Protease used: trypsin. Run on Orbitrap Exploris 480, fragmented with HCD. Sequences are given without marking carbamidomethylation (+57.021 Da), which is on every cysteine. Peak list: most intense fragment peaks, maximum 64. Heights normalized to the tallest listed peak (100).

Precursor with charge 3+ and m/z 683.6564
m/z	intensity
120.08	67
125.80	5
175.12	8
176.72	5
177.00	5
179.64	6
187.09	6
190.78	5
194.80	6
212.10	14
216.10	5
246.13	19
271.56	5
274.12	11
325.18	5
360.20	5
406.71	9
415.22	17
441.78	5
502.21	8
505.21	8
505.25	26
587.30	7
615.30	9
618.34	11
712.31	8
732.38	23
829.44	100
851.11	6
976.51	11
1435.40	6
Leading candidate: SWNNINTNEFPNIGSWR (99%)
Modifications: none | Formula: C91H129N27O28 | Calculated mass: 2047.9500 Da | Explained intensity: 82% | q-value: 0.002 | Specificity: one end was not made by the enzyme | Residues the ladder does not order: S1-W2, N6-E9, G14-W16
Marked peaks:
175.12	y1
505.25	y4
618.34	y5
732.38	y6
829.44	y7
415.22	y7++
976.51	y8
274.12	b2
502.21	b4
615.30	b5
406.71	y7-NH3++
712.31	b6-NH3
246.13	a2
587.30	a5
212.10	int PN
216.10	int NT
120.08	Imm-F